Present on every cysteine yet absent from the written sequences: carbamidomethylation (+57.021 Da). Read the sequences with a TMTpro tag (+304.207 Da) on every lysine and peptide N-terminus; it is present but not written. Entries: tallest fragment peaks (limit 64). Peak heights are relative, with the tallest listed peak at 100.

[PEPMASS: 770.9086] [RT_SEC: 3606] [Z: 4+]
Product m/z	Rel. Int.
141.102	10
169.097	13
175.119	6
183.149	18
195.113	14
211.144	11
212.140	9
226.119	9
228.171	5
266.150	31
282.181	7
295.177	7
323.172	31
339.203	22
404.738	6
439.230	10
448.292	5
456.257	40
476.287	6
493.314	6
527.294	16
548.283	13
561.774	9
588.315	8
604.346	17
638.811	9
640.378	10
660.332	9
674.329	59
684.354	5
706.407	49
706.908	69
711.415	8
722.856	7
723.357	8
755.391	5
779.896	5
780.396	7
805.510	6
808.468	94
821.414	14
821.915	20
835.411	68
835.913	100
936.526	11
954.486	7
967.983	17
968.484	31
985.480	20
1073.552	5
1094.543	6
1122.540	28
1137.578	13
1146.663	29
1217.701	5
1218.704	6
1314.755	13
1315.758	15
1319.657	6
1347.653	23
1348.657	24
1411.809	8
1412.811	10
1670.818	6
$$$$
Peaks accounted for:
ion	m/z
y1	175.119
y4	456.257
y5	527.294
y6	640.378
y7	711.415
y8	808.468
y8^2	404.738
y9	936.526
y11	1146.663
y12	1217.701
y13	1314.755
y14	1411.809
y14^2	706.407
b3	684.354
b4	755.391
b6	985.480
b7	1122.540
b7^2	561.774
b9^2	638.811
b10	1347.653
b10^2	674.329
b11^2	722.856
b13^2	835.411
b16^2	967.983
y4-NH3	439.230
a7	1094.543
a10	1319.657
internal AP-CO	141.102
internal AP	169.097
internal PL-CO	183.149
internal PP	195.113
internal PL	211.144
internal PQ	226.119
internal APP	266.150
internal APL	282.181
internal PPQ	323.172
internal PLQ	339.203
internal PPAPL	476.287
internal PGAPPQ	548.283
internal PPQPPA	588.315
internal PPAPLQ	604.346
y14^2 M+1	706.908
b11^2 M+1	723.357
b13^2 M+1	835.913
b16^2 M+1	968.484
y12 M+1	1218.704
y13 M+1	1315.758
b10 M+1	1348.657
y14 M+1	1412.811
Sequence: YSEATEHPGAPPQPPAPLQPALAPPSR
Confidence: confident
Mods: only the fixed ones
Molecular formula: C133[13C]7H215N35[15N]2O41
Error: +0.0 ppm
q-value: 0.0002
From protein: Microtubule-associated protein 6 (Map6, Q7TSJ2)
Protein positions: 33-59
Species: Mus musculus
Neutral mass: 3079.605 Da

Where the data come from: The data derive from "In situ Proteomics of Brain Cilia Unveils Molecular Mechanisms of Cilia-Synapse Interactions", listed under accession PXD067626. The sample comes from Mus musculus. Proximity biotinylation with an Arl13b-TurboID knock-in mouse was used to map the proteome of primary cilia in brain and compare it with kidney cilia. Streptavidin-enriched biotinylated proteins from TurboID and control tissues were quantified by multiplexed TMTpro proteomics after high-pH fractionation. Sample details: extract: streptavidin-enriched biotinylated proteins; fraction: fraction 5. The peptides result from digestion with trypsin. Peptides were fragmented with HCD.